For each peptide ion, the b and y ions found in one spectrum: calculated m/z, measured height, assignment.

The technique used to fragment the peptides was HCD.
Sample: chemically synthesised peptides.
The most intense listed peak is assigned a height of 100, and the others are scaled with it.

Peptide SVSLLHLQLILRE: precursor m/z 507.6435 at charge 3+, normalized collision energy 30
187.108  18 b2, 274.140  2 b3, 304.162  3 y2, 417.246  5 y3, 511.311  28 y8++, 530.330  5 y4, 567.853  13 y9++, 624.395  5 y10++, 643.414  8 y5, 667.911  100 y11++,
717.446  2 y12++, 771.472  16 y6, 884.556  18 y7, 1021.615  8 y8, 1134.699  2 y9

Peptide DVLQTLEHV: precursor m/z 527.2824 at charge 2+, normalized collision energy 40
118.086  29 y1, 215.103  61 b2, 255.145  100 y2, 328.187  10 b3, 384.188  25 y3, 497.272  12 y4, 598.320  29 y5, 726.378  11 y6, 839.462  18 y7

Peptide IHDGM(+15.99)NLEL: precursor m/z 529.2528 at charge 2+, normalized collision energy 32
132.102  25 y1, 251.150  11 b2, 261.145  4 y2, 285.621  5 b5++, 342.642  15 b6++, 366.177  5 b3, 399.184  5 b7++, 423.199  6 b4, 570.234  18 b5, 684.277  100 b6,
797.361  27 b7, 926.404  13 b8

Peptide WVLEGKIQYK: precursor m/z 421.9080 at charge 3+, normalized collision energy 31
147.113  39 y1, 276.163  3 y4++, 286.155  18 b2, 310.176  54 y2, 340.211  7 y5++, 368.721  42 y6++, 433.243  24 y7++, 438.235  43 y3, 489.785  66 y8++, 539.319  23 y9++,
551.319  71 y4, 585.303  3 b5, 679.414  10 y5, 736.435  100 y6, 865.478  85 y7, 978.562  15 y8

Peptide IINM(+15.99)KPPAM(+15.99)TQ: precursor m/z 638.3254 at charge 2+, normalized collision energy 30
147.076  35 y1, 227.175  56 b2, 248.124  66 y2, 341.218  27 b3, 395.159  8 y3, 441.249  1 b8++, 466.197  2 y4, 468.220  3 y8++, 488.254  13 b4, 514.767  3 b9++,
525.241  29 y9++, 563.249  8 y5, 565.291  4 b10++, 581.783  11 y10++, 616.349  9 b5, 660.302  100 y6, 713.401  2 b6, 788.397  30 y7, 881.491  7 b8, 935.432  14 y8,
1028.527  9 b9, 1049.475  55 y9, 1129.574  4 b10, 1162.559  3 y10

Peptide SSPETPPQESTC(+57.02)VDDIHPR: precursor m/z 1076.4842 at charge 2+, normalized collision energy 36
175.119  3 y1, 272.172  25 y2, 401.167  2 b4, 409.231  10 y3, 522.315  33 y4, 637.342  19 y5, 752.369  9 y6, 777.354  21 y13++, 825.881  100 y14++, 851.437  3 y7,
989.452  3 y17++, 1011.468  10 y8, 1112.515  10 y9, 1199.547  17 y10, 1328.590  10 y11, 1456.649  6 y12, 1553.701  16 y13, 1650.754  26 y14

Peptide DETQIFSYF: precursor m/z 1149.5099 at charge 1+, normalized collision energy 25
245.077  19 b2, 329.150  13 y2, 346.124  19 b3, 416.182  5 y3, 474.183  90 b4, 563.250  9 y4, 587.267  100 b5, 676.334  10 y5, 734.336  28 b6, 821.368  26 b7,
984.431  18 b8

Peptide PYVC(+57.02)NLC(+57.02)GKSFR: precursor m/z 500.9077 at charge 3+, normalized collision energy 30
175.119  12 y1, 261.123  38 b2, 297.672  1 y5++, 322.187  3 y2, 360.192  10 b3, 377.687  10 y6++, 409.219  26 y3, 434.229  8 y7++, 491.250  13 y8++, 520.222  6 b4,
537.314  5 y4, 571.266  84 y9++, 594.336  47 y5, 620.800  100 y10++, 634.265  14 b5, 702.332  64 y11++, 747.349  8 b6, 754.366  50 y6, 867.451  17 y7, 981.493  23 y8,
1141.524  16 y9

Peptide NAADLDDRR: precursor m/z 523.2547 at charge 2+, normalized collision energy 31
175.119  63 y1, 186.087  49 b2, 257.124  27 b3, 331.220  83 y2, 337.683  100 y5++, 372.151  25 b4, 395.196  9 y6++, 430.715  21 y7++, 446.247  23 y3, 466.233  33 y8++,
561.274  7 y4, 600.262  5 b6, 715.289  16 b7, 871.390  5 b8

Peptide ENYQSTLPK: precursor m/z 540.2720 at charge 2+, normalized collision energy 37
147.113  14 y1, 244.093  13 b2, 244.166  100 y2, 357.250  11 y3, 407.156  2 b3, 458.297  5 y4, 545.329  26 y5, 673.388  11 y6, 836.451  9 y7